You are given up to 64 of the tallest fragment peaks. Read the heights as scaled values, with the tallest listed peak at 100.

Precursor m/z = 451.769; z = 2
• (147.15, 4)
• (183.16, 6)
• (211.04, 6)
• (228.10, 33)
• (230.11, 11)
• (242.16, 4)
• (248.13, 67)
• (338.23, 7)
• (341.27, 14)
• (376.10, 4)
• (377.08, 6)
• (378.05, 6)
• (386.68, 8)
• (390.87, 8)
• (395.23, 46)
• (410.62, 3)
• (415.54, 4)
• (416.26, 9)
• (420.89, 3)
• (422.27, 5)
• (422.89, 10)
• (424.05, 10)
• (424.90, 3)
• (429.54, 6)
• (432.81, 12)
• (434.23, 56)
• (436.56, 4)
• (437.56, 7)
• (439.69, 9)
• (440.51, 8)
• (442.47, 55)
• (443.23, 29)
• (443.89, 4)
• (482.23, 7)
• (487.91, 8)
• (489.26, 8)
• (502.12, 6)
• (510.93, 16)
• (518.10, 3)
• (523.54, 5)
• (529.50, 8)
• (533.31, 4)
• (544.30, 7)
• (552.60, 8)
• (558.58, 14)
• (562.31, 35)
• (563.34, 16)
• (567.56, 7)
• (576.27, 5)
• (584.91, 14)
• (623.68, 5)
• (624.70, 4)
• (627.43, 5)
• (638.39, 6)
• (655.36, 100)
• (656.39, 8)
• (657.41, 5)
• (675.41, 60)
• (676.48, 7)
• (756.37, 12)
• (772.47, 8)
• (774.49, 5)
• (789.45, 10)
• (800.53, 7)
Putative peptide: LNLKGETK
Estimated confidence: confident, 99%
Modified residues: none
Chemical formula: C39H71N11O13
Explained intensity: 65%
Bond coverage: 6 of 7
Organism: Staphylococcus aureus
Observed mass: 901.523 Da
Order not shown by the fragments: G5-E6
Ions assigned: y1 147.15 | b2-17 211.04 | b2 228.10 | y2-18 230.11 | y2 248.13 | y6^2 338.23 | b3 341.27 | y7^2 395.23 | y4-18 416.26 | y4 434.23 | parent-18^2 442.47 | y5-18 544.30 | y5 562.31 | y5 13C 563.34 | b6-17 638.39 | b6 655.36 | b6 13C 656.39 | y6 675.41 | y6 13C 676.48 | b7 756.37 | y7-17 772.47 | y7 789.45

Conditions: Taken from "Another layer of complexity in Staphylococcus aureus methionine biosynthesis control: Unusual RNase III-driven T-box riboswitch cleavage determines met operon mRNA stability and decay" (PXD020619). Sample source (organism): Staphylococcus aureus subsp. aureus str. Newman. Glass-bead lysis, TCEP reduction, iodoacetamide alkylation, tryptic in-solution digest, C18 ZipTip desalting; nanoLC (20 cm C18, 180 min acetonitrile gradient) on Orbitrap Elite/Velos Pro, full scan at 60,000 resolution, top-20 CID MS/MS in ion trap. Experimental condition: strain: Newman; material: cells; medium: chemically defined medium without methionine; treatment: methionine addition after methionine deprivation; dose: 10 mM methionine; time: 60 min after methionine addition; method: Orbitrap Elite, label-free. Protease: trypsin. The spectra were recorded with CID fragmentation. Low-resolution MS/MS; allow 0.5 m/z on fragment masses.